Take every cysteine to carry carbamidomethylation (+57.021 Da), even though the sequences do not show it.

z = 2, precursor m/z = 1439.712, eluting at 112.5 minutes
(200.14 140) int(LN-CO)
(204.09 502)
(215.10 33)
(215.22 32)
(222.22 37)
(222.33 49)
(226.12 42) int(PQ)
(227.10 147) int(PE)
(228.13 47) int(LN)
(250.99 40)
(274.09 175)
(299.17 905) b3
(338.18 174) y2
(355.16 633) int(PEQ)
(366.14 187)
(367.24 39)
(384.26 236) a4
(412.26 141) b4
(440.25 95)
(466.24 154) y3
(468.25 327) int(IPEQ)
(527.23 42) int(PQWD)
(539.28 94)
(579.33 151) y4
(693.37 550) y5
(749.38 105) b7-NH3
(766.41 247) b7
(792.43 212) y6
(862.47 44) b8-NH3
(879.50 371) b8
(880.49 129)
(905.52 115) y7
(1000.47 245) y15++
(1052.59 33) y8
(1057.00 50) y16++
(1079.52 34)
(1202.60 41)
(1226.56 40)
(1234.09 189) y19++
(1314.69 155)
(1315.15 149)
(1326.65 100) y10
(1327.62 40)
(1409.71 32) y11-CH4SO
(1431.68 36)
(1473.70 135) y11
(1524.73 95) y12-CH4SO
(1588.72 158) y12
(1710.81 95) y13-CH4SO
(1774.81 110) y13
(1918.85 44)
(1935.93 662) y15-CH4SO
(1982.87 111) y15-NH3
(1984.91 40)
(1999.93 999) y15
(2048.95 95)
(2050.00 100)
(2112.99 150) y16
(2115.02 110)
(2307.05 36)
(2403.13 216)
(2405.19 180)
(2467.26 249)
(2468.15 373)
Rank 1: ALNIPEQLPQWDM[+15.9949]CNFLVNLQYR, probability 99%
Mods: oxidation on M13; Molecular formula: C129H196N34O37S2; Calculated mass: 2877.3942 Da; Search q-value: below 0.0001; Stretches of unproven order: A1-N3, P5-Q7, P9-Q10, C14-N15, Y22-R23

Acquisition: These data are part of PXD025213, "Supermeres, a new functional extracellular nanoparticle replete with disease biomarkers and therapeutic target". The sample originates from Homo sapiens. For digestion, trypsin was used. The fragmentation method was HCD, and the measurements were made on Q Exactive Plus.